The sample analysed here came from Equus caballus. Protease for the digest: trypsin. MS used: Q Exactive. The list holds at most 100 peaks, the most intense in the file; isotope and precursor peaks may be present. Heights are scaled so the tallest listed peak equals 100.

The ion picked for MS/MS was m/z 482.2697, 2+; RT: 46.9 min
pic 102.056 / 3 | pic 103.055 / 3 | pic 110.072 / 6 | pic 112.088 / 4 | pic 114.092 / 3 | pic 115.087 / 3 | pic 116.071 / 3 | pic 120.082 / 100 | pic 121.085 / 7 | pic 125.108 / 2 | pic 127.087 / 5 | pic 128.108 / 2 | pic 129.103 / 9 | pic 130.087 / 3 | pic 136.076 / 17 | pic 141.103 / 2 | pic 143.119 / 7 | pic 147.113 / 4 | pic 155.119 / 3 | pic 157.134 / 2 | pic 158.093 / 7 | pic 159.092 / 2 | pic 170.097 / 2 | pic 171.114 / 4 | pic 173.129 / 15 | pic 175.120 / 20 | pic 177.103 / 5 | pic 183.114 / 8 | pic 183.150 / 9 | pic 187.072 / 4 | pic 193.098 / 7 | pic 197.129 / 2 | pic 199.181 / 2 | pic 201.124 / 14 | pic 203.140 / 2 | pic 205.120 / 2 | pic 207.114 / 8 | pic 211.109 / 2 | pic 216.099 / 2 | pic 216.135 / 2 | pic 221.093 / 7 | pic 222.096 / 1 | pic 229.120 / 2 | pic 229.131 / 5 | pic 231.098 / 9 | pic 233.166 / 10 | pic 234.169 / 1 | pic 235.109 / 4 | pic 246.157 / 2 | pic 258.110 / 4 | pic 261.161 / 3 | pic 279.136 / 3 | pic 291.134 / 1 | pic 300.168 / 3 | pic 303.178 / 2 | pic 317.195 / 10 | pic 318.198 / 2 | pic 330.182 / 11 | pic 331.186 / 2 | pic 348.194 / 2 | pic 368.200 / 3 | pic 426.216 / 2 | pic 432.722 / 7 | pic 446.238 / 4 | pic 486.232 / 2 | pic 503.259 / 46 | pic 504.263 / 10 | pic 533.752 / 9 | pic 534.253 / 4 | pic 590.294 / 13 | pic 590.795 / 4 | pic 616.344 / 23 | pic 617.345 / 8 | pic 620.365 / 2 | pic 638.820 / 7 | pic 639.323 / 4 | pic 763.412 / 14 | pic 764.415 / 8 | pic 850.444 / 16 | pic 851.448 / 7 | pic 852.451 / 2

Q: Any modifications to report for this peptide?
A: No.

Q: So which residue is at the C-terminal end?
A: Arginine (R).

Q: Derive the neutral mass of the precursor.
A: It is 962.525 Da, since (m/z − 1.00728) × 2 gives that value.

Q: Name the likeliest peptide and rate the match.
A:
1. SLFLEQAR 95%

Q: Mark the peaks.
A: 102.056 immonium E; 112.088 immonium R-NH3; 120.082 immonium F; 121.085 immonium F M+1; 158.093 y1-NH3; 173.129 a2; 175.120 y1; 183.114 b2-H2O; 201.124 b2; 229.131 y2-NH3; 233.166 internal LF-CO; 234.169 internal LF-CO M+1; 246.157 y2; 258.110 internal EQ; 261.161 internal LF; 330.182 b3-H2O; 331.186 b3-H2O M+1; 348.194 b3; 486.232 y4-NH3; 503.259 y4; 504.263 y4 M+1; 616.344 y5; 617.345 y5 M+1; 763.412 y6; 764.415 y6 M+1

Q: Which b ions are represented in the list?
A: b2 and b3.

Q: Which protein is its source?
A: Methylcytosine dioxygenase TET (TET3, F7AKG6), residues 600 to 607.